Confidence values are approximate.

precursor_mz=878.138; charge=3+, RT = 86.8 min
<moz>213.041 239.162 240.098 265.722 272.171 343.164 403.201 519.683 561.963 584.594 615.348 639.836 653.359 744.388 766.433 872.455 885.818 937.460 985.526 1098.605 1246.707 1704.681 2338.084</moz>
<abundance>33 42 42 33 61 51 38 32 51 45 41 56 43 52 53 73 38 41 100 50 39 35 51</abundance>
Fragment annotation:
272.17,y2+ +PR
615.35,y5+ +ETL
744.39,y6+ +E
872.46,y7+ +Q
985.53,y8+ +L
1098.61,y9+ +L
403.20,b3+ +MAK[+72.0211]
766.43,b6+ +IHL
639.84,b10++
Proposed peptides:
1. MAK[+72.0211]IHLQQQQQQLLQEETLPR (toss-up)

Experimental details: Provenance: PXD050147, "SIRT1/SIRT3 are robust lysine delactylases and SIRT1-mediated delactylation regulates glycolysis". Organism(s): Homo sapiens. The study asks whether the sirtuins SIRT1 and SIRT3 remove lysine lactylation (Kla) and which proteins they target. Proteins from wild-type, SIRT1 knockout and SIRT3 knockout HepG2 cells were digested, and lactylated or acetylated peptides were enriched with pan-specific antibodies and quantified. Recorded for this sample: strain: HepG2; material: cells; health: hepatoblastoma; genotype: SIRT1 knockout; extract: lysine lactylation peptide enrichment (pan anti-Kla). Peptides were produced with trypsin as the protease. Which instrument and fragmentation? Q Exactive HF and HCD.